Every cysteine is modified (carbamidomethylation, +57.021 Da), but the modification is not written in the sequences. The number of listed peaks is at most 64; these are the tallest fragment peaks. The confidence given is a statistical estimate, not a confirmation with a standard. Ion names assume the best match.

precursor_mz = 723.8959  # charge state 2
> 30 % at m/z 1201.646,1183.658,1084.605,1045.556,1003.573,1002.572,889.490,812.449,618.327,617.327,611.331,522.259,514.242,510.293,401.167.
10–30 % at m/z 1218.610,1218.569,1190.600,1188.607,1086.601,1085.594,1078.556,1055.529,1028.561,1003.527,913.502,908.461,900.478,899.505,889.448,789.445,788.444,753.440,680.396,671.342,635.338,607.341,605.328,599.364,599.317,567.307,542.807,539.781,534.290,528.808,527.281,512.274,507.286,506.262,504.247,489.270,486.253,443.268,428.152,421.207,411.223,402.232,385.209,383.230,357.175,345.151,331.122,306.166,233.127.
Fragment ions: y4 (402.23); y8 (812.45); y9 (913.50); b5 (534.29); b6 (635.34); b10 (1045.56); b12 (1201.65); y4-NH3 (385.21); y5-NH3 (514.24); b6-H2O (617.33); a6 (607.34); int. AEVG (357.18); int. TPLA (383.23); int. PLAE (411.22); int. GLSY (421.21); int. PLAEV (510.29)
Candidate: LGLSYTPLAEVGLN
Confidence: medium
Precursor neutral mass: 1445.777 Da

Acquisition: The sample was taken from Homo sapiens. Sample conditions: strain: FreeStyle 293-F; material: cells; treatment: vehicle (DMSO); time: 10 min. Proteins were cut into peptides with trypsin.